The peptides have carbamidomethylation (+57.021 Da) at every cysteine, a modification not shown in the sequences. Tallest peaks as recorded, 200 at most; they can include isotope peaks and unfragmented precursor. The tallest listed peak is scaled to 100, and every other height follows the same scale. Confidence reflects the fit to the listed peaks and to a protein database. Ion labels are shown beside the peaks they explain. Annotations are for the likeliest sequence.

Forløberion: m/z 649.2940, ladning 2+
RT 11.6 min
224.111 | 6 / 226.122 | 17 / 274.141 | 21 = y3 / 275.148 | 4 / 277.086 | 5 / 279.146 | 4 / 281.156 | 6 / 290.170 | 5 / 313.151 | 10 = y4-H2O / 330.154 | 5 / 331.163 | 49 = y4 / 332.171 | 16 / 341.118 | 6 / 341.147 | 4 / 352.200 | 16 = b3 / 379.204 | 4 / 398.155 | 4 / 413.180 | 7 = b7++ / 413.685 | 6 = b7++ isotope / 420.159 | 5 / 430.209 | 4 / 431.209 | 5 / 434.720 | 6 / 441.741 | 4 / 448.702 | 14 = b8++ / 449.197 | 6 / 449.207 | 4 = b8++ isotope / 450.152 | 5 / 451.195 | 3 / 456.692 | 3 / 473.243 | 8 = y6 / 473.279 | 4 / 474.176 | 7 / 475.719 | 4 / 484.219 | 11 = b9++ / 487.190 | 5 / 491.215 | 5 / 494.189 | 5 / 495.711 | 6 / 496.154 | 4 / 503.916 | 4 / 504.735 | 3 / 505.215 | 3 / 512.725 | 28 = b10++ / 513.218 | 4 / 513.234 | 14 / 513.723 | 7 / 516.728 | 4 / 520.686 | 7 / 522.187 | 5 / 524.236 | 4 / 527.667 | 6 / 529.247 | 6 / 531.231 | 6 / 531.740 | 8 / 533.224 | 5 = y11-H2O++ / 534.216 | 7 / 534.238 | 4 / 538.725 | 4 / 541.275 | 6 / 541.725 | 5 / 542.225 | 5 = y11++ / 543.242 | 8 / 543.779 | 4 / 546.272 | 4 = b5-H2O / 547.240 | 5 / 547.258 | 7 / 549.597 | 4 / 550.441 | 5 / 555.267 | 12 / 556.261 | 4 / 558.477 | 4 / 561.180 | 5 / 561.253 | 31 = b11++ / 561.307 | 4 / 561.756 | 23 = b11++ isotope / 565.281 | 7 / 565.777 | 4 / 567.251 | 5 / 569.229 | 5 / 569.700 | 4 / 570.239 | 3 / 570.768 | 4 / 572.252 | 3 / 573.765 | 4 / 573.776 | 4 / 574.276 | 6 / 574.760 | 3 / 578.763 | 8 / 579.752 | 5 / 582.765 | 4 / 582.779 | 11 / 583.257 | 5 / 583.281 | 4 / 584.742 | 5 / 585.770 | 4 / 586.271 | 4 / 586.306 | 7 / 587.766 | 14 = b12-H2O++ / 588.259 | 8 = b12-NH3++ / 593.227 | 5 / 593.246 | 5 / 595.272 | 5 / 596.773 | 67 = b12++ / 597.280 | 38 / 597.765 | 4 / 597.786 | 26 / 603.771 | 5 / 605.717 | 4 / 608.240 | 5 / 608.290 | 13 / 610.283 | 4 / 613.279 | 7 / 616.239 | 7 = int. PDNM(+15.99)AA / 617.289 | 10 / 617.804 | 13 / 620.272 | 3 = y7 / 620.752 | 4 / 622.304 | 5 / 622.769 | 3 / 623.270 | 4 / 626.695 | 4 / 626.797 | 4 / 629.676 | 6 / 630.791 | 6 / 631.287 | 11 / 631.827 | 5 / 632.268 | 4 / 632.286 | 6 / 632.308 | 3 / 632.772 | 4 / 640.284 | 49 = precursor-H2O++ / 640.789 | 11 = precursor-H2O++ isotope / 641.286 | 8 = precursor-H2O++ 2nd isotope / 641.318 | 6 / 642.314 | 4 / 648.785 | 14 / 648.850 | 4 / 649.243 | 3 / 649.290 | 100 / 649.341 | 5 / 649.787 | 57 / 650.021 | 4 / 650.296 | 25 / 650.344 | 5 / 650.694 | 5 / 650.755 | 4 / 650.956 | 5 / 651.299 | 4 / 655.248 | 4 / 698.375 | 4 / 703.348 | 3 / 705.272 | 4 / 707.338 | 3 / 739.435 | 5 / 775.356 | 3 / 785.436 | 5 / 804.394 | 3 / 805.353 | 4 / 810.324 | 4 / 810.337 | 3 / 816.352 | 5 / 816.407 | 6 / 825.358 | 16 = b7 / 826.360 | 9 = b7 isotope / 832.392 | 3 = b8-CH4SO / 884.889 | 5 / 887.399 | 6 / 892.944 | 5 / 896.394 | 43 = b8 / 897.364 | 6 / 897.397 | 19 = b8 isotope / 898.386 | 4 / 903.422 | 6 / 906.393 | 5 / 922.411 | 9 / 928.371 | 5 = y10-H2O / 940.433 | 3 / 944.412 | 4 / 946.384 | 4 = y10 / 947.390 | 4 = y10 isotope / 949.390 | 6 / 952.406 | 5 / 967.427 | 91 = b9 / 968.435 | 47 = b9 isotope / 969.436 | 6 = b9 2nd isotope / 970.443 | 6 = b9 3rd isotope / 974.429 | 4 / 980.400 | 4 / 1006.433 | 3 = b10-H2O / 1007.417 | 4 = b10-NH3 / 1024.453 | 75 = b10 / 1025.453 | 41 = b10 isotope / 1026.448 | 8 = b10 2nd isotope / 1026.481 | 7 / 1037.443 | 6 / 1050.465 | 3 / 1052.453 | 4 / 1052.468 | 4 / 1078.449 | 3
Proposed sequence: TLHPDNM(+15.99)AAGPAS
P(correct): 0.70
Also possible: TLHP(+15.99)DNMAAGPAS (0.25)
Same sequence; the site is what is uncertain.
Observed mass: 1296.573 Da

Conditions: The protease used was trypsin. MS/MS acquired on timsTOF Pro.